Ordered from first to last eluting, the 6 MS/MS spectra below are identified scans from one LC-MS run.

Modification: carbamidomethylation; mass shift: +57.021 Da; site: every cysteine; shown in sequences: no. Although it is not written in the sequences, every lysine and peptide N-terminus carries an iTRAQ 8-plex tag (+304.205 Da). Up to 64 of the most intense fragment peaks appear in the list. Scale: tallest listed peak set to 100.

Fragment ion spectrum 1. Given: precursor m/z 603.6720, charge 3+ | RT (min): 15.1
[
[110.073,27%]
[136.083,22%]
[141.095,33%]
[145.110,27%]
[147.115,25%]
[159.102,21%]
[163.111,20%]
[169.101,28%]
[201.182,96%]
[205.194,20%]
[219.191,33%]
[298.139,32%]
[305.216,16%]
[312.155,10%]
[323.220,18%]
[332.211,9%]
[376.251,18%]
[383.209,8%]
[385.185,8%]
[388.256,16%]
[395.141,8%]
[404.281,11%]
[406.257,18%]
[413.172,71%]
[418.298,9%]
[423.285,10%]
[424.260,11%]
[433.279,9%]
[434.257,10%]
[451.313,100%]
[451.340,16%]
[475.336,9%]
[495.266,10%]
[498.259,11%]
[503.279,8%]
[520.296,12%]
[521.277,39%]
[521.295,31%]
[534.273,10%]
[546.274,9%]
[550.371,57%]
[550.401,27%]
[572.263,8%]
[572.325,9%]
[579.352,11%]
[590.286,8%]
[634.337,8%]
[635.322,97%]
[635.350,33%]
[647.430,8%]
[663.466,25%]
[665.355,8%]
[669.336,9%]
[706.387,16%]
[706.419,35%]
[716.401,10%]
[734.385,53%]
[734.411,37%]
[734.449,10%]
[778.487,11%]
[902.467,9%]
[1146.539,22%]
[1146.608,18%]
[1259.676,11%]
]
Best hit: TDNVPAEDIVK (99%)
Mass error: -11.0 ppm; From protein: Ribulose bisphosphate carboxylase/oxygenase activase, chloroplastic (Ahy_A03g011375, A0A445DQJ5); Order taken from the database: P5-A6
Peak annotations: 298.139: internal PAE | 406.257: b1 | 451.313: y1 | 503.279: b2-H2O | 521.295: b2 | 550.371: y2 | 635.322: b3 | 663.466: y3 | 734.411: b4 | 778.487: y4 | 902.467: b6 | 1146.539: b8

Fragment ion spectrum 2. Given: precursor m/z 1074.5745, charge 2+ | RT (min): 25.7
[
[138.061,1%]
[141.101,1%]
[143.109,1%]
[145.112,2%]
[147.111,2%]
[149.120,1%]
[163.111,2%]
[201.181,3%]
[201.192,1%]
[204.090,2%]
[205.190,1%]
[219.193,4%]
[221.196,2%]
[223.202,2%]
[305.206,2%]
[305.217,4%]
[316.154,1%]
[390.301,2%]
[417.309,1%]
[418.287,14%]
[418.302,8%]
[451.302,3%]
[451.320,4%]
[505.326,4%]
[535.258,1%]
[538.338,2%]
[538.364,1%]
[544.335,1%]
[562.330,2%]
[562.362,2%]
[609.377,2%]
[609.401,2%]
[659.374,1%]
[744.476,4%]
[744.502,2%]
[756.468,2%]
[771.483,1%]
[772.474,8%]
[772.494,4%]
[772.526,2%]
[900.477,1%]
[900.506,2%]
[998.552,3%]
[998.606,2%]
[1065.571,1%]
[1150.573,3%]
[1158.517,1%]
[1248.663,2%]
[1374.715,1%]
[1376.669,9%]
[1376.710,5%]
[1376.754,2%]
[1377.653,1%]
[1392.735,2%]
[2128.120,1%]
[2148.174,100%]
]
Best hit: ISGPIPESYGSFASK (99%)
Mass error: -17.7 ppm; From protein: Leucine-rich repeat-containing N-terminal plant-type domain-containing protein (Ahy_A03g010486, A0A445DM99); Order taken from the database: G3-I5, P6-Y9, G10-S11, A13-S14
Peak annotations: 390.301: a1 | 418.302: b1 | 451.320: y1 | 505.326: b2 | 544.335: b3-H2O | 609.377: y3 | 756.468: y4 | 772.494: b5 | 900.506: y6 | 1065.571: prec-H2O^2 | 1248.663: b9 | 1374.715: b11-H2O | 1376.710: y10 | 1392.735: b11 | 2148.174: prec

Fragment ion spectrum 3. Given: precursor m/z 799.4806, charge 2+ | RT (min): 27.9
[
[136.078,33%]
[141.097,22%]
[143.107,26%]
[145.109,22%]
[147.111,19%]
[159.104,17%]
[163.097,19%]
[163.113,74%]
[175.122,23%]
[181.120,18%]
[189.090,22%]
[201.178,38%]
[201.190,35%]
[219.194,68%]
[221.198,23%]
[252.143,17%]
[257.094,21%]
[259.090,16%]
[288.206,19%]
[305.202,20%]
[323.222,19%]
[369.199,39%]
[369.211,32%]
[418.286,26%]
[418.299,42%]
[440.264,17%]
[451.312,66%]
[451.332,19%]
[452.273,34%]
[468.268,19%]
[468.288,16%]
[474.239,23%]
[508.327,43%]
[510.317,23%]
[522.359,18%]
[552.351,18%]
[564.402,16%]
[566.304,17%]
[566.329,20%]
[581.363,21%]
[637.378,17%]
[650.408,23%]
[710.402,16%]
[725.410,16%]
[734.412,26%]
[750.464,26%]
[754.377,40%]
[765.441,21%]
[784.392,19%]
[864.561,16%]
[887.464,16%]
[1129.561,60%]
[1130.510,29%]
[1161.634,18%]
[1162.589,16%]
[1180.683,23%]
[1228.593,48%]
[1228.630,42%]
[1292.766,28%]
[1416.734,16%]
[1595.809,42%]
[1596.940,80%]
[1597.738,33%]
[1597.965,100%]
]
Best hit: LYIGLPDAK (90%)
Mass error: -14.6 ppm; Order taken from the database: I3-L5
Peak annotations: 136.078: imm(Y) | 418.299: b1 | 451.312: y1 | 522.359: y2 | 581.363: b2 | 637.378: y3 | 864.561: b5 | 1180.683: y8

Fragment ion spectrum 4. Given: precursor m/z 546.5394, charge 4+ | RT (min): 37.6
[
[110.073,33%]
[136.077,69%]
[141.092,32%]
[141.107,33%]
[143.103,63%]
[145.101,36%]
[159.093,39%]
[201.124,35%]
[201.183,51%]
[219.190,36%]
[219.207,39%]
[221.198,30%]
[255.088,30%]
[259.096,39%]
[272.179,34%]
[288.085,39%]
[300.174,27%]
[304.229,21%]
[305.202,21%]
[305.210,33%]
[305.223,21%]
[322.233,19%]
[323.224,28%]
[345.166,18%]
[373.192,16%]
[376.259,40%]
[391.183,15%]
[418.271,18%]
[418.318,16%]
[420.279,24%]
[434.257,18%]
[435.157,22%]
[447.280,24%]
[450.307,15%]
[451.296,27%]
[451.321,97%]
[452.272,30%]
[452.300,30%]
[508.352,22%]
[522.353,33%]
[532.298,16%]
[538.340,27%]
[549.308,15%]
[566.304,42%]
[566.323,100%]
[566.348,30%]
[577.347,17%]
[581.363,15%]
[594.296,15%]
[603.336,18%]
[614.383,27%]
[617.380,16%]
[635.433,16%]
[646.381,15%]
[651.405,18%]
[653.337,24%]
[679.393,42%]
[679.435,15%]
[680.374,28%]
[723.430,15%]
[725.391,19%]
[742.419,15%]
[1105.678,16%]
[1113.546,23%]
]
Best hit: FNLFDGDISQQYK (90%)
Mass error: -10.7 ppm; Order taken from the database: L3-D7, I8-Q11
Peak annotations: 136.077: imm(Y) | 305.210: cleaved tag | 451.321: y1 | 452.272: b1 | 549.308: b2-NH3 | 566.323: b2 | 614.383: y2 | 651.405: a3 | 1113.546: b7

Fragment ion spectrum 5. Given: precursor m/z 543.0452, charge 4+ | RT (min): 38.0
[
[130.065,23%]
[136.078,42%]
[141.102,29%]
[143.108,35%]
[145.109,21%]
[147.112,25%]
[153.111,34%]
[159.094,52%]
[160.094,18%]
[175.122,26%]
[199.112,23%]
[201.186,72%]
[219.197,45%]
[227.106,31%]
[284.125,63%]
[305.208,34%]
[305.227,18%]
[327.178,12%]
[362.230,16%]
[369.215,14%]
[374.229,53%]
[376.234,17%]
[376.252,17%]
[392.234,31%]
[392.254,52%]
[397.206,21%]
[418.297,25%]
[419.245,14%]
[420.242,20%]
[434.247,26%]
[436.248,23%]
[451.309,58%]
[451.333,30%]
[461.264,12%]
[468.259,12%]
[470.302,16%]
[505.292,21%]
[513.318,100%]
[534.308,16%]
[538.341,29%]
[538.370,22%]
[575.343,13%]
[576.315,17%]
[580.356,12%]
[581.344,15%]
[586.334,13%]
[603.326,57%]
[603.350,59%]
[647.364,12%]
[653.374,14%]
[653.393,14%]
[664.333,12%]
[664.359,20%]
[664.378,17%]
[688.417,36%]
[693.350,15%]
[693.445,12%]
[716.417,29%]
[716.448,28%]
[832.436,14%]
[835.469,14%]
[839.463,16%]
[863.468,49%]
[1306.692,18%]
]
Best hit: SPNLFPEGLAWDSK (99%)
Mass error: -9.7 ppm; Order taken from the database: S1-N3, P6-A10
Peak annotations: 159.094: imm(W) | 305.208: cleaved tag | 451.309: y1 | 538.341: y2 | 575.343: a3 | 603.350: b3 | 653.374: y3 | 716.417: b4 | 832.436: y12-NH3^2 | 839.463: y4 | 1306.692: y9

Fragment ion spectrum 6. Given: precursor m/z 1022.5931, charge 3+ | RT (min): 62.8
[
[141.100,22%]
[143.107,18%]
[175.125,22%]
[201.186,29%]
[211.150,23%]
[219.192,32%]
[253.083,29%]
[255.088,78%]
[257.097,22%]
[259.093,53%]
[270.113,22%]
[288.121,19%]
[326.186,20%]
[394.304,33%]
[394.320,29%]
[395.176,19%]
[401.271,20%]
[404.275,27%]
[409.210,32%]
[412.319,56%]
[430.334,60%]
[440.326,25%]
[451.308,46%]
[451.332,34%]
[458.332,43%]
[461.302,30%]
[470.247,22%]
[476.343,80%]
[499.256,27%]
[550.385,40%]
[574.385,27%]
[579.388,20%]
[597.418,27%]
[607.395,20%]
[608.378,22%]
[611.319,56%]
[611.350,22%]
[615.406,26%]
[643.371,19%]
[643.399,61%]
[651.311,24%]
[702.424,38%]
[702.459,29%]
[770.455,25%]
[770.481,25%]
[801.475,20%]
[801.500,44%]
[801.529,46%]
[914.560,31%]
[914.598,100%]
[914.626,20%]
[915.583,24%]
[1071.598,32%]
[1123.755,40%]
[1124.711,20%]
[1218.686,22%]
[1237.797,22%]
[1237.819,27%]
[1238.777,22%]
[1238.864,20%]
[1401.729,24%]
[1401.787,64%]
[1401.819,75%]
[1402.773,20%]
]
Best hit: VGIQVLPLLPISEALFSDVGYVK (99%)
Mass error: -15.1 ppm; Order taken from the database: P7-L9, P10-E13, A14-L15, S17-V19, G20-Y21, V22-K23
Peak annotations: 404.275: b1 | 461.302: b2 | 550.385: y2 | 574.385: b3 | 702.459: b4 | 770.481: y4 | 801.500: b5 | 914.598: b6 | 1071.598: y7 | 1218.686: y8 | 1237.819: b9 | 1402.773: y10

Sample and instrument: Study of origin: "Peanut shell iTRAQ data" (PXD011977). Derived from Arachis hypogaea. The sample: run type: fraction series; material: shell; extract: high-pH reversed-phase peptide fraction; itraq channels: mixed treatment conditions. Digest: trypsin. The instrument was TripleTOF 5600.